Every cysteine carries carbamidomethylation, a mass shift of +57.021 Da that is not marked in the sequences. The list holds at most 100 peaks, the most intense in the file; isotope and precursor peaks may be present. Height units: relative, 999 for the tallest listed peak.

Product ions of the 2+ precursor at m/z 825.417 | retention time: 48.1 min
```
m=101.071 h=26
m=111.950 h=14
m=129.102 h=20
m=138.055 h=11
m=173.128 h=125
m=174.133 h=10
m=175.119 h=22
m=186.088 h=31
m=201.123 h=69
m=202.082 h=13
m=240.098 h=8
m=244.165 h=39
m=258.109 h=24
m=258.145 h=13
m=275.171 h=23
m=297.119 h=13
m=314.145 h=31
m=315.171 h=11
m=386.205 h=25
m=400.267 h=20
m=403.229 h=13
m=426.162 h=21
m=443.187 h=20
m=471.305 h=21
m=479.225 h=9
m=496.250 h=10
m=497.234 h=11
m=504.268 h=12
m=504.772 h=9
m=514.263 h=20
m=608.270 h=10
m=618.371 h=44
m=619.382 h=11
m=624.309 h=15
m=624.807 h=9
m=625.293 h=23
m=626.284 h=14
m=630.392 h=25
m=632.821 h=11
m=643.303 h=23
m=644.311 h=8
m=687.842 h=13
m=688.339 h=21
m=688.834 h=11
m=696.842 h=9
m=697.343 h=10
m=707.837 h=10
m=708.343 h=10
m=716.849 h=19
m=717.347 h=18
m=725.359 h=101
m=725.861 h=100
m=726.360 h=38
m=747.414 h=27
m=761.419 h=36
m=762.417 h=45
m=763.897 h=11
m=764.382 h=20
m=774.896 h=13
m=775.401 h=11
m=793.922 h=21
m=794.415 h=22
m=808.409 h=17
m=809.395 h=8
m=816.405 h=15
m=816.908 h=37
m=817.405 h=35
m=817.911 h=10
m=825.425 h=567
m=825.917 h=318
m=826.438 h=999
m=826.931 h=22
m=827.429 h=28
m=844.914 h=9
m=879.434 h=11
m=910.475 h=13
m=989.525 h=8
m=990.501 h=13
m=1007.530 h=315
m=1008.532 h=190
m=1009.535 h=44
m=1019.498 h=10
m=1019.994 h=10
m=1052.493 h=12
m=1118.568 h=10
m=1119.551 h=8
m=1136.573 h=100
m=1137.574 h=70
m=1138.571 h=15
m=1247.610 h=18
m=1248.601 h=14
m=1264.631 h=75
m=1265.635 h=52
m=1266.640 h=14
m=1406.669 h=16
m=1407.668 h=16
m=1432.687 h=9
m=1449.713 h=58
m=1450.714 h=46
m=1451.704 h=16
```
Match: TVGQQEPYEFARPK
Match probability: 99%
PTMs: none | Formula: C74H112N20O23 | Share of listed intensity explained: 48% | Bonds covered: 12 of 13
Peak identities: immonium Q at 101.071 | y1-H2O+ at 129.102 | a2+ at 173.128 | a2+ isotope at 174.133 | internal GQ at 186.088 | b2+ at 201.123 | internal QE-H2O at 240.098 | y2+ at 244.165 | internal QE at 258.109 | b3+ at 258.145 | internal GQQ at 314.145 | b4+ at 386.205 | y3+ at 400.267 | internal GQQE at 443.187 | y4+ at 471.305 | b5-H2O+ at 496.250 | b5-NH3+ at 497.234 | y8++ at 504.268 | y8++ isotope at 504.772 | b5+ at 514.263 | internal PYEFA at 608.270 | y5+ at 618.371 | y10-NH3++ at 624.309 | y10-NH3++ isotope at 624.807 | b6-H2O+ at 625.293 | y10++ at 632.821 | b6+ at 643.303 | b6+ isotope at 644.311 | y11-H2O++ at 687.842 | y11-NH3++ at 688.339 | y11++ at 696.842 | y11++ isotope at 697.343 | y12-NH3++ at 716.849 | y12-NH3++ isotope at 717.347 | y12++ at 725.359 | y12++ isotope at 725.861 | y12++ 2nd isotope at 726.360 | y6+ at 747.414 | y13++ at 774.896 | y13++ isotope at 775.401 | prec-H2O++ at 816.405 | prec-NH3++ at 816.908 | prec-NH3++ isotope at 817.405 | prec-NH3++ 2nd isotope at 817.911 | y7+ at 910.475 | y8-H2O+ at 989.525 | y8-NH3+ at 990.501 | y8+ at 1007.530 | y8+ isotope at 1008.532 | y8+ 2nd isotope at 1009.535 | y9-H2O+ at 1118.568 | y9-NH3+ at 1119.551 | y9+ at 1136.573 | y9+ isotope at 1137.574 | y9+ 2nd isotope at 1138.571 | y10-NH3+ at 1247.610 | y10+ at 1264.631 | y10+ isotope at 1265.635 | y10+ 2nd isotope at 1266.640 | b12+ at 1406.669 | b12+ isotope at 1407.668 | y12-NH3+ at 1432.687 | y12+ at 1449.713 | y12+ isotope at 1450.714

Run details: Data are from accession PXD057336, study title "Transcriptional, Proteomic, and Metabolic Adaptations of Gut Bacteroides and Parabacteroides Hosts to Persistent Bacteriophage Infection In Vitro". Digestion protease: trypsin. Measured on Orbitrap Exploris 480 (HCD).